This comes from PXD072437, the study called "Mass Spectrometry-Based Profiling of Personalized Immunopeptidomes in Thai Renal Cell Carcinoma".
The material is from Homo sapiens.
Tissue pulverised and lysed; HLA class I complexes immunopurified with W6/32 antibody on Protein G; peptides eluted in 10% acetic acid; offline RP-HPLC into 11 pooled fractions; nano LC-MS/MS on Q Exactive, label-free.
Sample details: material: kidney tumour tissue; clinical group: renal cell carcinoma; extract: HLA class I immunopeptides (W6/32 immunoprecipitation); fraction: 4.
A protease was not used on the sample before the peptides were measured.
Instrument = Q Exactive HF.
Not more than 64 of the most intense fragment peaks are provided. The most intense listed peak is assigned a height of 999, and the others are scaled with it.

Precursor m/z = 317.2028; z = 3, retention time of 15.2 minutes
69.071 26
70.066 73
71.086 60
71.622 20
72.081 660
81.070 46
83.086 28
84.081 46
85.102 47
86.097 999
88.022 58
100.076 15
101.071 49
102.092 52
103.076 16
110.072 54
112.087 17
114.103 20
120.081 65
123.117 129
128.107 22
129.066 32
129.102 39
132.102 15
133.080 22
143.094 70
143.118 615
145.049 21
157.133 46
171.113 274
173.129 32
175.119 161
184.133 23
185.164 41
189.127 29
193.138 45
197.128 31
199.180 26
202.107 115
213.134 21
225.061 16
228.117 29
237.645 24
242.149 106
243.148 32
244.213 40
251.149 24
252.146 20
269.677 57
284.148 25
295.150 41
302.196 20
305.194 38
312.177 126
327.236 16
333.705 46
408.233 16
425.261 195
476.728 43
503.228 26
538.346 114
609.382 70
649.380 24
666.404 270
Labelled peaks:
m/z 538.346: y4
m/z 269.677: y4++
m/z 609.382: y5
m/z 305.194: y5++
m/z 666.404: y6
m/z 333.705: y6++
m/z 171.113: b2
m/z 251.149: y2-H2O
m/z 649.380: y6-NH3
m/z 143.118: a2
m/z 101.071: internal-GA-CO
m/z 129.066: internal-GA
m/z 242.149: internal-LGA
m/z 86.097: immonium L/I
m/z 110.072: immonium H
m/z 112.087: immonium R-NH3
ID: GLLGARLLH
Assignment confidence: tentative, 50%
Other possibilities: GLLGALRLH (speculative, 20%)
These differ by one swap of neighbours.